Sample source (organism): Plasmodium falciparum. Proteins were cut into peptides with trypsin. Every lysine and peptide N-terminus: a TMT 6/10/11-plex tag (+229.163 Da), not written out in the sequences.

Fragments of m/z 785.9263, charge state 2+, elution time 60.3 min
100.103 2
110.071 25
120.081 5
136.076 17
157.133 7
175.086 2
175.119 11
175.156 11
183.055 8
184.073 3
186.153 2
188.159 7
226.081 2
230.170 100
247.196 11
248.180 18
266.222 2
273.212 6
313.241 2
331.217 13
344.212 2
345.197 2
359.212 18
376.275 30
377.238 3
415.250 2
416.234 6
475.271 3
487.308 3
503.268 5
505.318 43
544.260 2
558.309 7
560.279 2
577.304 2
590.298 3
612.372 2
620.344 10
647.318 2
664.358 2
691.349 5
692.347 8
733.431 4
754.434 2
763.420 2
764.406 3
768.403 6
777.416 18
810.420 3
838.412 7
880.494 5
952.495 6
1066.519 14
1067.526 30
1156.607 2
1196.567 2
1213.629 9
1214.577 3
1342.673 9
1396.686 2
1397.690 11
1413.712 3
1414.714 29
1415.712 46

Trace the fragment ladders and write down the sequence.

At charge 2+, a precursor m/z of 785.9263 gives a neutral mass of 1569.838 Da.

y series from the C-terminal end, starting value H2O + H+ (19.018):
y1 376.275: +357.257 = K(+229.16)
y2 505.318: +129.043 = E
y3 620.344: +115.026 = D
y4 733.431: +113.087 = L/I
y5 880.494: +147.063 = F
Subtracting the last y ion from MH+: 690.35 = an unassigned stretch

b series, read from the N-terminus, beginning at a proton (1.007):
b1 359.212: +358.205 = E with the terminal +229.16
b2 416.234: +57.022 = G
b3 503.268: +87.034 = S
b4 590.298: +87.030 = S
b5 691.349: +101.051 = T
b6 838.412: +147.063 = F
b8 1066.519: +228.107 = a gap, perhaps D + L/I, or E + V, or M + P
Taking water and the last b ion from MH+ leaves 486.32 = a gap, perhaps E + K(+229.16)

The spectrum matches EGSSTFLDEK, whose calculated mass is 1569.829 Da. Telling L from I takes more than these masses.

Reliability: high
Ion assignments: 376.28 y_1; 505.32 y_2; 620.34 y_3; 733.43 y_4; 880.49 y_5; 359.21 b_1; 416.23 b_2; 503.27 b_3; 590.30 b_4; 691.35 b_5; 838.41 b_6; 1066.52 b_8; 487.31 y_2-H2O; 331.22 a_1; 475.27 a_3; 810.42 a_6; 777.42 precursor-NH3^2+; 120.08 immonium F; 230.17 tag ion